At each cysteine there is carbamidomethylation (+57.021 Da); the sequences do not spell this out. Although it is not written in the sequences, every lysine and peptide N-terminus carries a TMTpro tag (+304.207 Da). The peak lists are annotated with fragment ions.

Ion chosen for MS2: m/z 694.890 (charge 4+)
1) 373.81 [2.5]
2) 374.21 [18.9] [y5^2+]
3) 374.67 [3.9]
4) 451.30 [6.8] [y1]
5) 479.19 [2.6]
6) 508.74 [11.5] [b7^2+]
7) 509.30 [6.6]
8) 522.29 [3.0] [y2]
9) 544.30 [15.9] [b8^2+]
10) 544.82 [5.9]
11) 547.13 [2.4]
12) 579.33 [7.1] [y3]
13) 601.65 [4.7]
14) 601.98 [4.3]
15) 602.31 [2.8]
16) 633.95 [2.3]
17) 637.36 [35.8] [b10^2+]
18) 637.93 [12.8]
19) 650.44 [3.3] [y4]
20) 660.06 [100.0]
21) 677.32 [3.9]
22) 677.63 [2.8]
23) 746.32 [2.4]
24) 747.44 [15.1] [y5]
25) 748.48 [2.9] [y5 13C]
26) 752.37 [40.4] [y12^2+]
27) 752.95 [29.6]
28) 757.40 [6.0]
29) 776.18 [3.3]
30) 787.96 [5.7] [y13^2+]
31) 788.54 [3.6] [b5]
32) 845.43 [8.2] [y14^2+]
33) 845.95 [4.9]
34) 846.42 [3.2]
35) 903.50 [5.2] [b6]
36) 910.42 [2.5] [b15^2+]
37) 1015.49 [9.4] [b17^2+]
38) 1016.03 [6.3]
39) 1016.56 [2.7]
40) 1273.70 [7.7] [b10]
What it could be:
1) LLDAADLADAPTGYQPLPAGAK [very strong, 99%]
PTMs: only the fixed ones
Calculated monoisotopic mass: 2775.5304 Da
Share of listed intensity explained: 48%
Cleavages seen: 12 of 21
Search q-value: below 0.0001
Protein match: Ig-like domain repeat protein (KY5_5117, A0A291QFC0)
Position in protein: 287-308
Taxon: Streptomyces formicae
Measured neutral mass: 2775.531 Da

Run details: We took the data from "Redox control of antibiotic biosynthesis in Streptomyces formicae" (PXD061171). Sample organism: Streptomyces formicae. Sample details: material: whole-cell biomass; medium: SFM agar; time: 5 days growth. Protease used: trypsin. Which instrument and fragmentation? Orbitrap Eclipse and CID. Low-resolution MS/MS; allow 0.5 m/z on fragment masses.